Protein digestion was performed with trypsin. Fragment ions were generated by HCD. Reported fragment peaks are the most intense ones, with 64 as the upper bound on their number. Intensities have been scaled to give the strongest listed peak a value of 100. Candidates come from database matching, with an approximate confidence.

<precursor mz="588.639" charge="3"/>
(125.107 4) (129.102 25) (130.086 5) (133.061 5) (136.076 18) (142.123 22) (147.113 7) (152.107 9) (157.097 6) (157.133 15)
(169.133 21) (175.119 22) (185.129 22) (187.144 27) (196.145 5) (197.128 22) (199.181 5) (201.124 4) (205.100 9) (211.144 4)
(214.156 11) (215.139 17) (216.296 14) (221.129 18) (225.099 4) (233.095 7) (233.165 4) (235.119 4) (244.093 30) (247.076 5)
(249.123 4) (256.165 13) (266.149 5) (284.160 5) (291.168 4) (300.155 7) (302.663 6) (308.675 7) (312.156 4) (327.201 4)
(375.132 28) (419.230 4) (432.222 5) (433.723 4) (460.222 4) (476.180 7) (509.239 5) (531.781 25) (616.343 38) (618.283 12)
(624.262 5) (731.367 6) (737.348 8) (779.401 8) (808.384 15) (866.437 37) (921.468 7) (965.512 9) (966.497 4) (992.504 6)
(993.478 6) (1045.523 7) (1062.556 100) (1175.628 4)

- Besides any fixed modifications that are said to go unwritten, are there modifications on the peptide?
  The answer is no.

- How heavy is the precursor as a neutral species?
  Neutral mass: 1762.895 Da; formula: (m/z − 1.00728) × 3.

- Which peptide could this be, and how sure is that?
  LTMDQIPVSYPTKDR (99%)

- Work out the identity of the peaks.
  immonium Y = 136.076, y1 = 175.119, a2 = 187.144, b2-H2O = 197.128, internal TM-CO = 205.100, internal IP = 211.144, b2 = 215.139, internal TM = 233.095, internal DQ = 244.093, internal MD = 247.076, internal PVS-H2O = 266.149, internal PVS = 284.160, y5^2+ = 308.675, internal PTK = 327.201, internal MDQ = 375.132, y7^2+ = 433.723, internal TMDQ = 476.180, y9^2+ = 531.781, y5 = 616.343, y6 = 779.401, y7 = 866.437, y8 = 965.512, y9-NH3 = 1045.523, y9 = 1062.556, y10 = 1175.628

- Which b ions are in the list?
  b2.

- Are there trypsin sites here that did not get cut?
  1, located after K13.

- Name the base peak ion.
  m/z 1062.556 corresponds to y9, i.e. the last 9 residues (PVSYPTKDR), charge 1+.